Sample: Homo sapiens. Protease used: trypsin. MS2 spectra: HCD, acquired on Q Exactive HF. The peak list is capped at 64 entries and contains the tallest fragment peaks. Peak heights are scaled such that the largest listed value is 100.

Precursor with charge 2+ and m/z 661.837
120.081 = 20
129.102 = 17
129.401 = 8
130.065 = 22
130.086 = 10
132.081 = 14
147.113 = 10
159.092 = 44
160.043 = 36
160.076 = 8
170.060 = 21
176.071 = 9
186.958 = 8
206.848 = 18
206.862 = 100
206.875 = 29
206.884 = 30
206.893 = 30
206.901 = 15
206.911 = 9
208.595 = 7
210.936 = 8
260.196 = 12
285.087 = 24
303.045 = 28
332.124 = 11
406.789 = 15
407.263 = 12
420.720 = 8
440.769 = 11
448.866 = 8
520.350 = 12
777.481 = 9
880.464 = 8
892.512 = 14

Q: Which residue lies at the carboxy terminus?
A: K, lysine.

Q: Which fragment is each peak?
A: y1 (147.113) | y2 (260.196) | y3 (407.263) | y4 (520.350) | y7 (777.481) | y8 (892.512) | y1-H2O (129.102) | y1-NH3 (130.086) | immonium F (120.081) | immonium W (159.092)

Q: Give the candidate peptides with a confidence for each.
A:
  WDEDSGLLFLK - firm

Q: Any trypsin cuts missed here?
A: The peptide contains none.

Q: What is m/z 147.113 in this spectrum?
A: The ion y1 accounts for m/z 147.113: the last residue (K), charge 1+.